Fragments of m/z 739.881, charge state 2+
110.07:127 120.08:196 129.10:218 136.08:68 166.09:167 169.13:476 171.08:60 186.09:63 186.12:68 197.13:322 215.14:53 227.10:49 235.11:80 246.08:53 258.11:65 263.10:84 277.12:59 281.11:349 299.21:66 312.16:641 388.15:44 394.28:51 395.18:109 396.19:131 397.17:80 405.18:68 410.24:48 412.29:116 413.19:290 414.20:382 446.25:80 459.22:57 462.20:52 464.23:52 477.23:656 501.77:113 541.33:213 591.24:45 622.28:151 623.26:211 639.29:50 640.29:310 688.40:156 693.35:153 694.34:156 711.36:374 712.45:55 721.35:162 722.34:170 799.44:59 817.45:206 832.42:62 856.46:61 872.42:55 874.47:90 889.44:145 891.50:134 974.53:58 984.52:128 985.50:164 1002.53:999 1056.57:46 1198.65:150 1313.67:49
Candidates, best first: {"LGKIEFEGQPVDF": "99%"}
Molecular formula: C69H103N15O21; Calculated mass: 1477.7453 Da; Bond coverage: 9 of 12; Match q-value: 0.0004; Source protein: Carbamoyl-phosphate synthase [ammonia], mitochondrial (CPS1, P31327); Position in protein: 180-192; Protein's organism: Homo sapiens; Observed mass: 1477.747 Da
Labelled peaks:
  120.08 imm F
  166.09 y1+
  169.13 int PV-CO
  186.09 int GQ
  186.12 int GK
  197.13 int PV
  263.10 y2-H2O+
  277.12 int EF
  281.11 y2+
  299.21 b3+
  312.16 int PVD
  394.28 b4-H2O+
  412.29 b4+
  459.22 y4-H2O+
  462.20 int FEGQ
  477.23 y4+
  501.77 b9++
  541.33 b5+
  688.40 b6+
  799.44 b7-H2O+
  817.45 b7+
  856.46 b8-H2O+
  874.47 b8+
  974.53 a9+
  984.52 b9-H2O+
  985.50 b9-NH3+
  1002.53 b9+
  1198.65 b11+
  1313.67 b12+

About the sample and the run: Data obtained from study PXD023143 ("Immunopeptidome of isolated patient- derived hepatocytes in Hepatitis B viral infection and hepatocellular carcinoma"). Sample organism: Homo sapiens. The sample: extract: HLA-I bound peptides (immunoprecipitation). Which protease was used? None; the peptides were measured undigested. The instrument was Orbitrap Fusion Lumos, and the fragmentation method was HCD.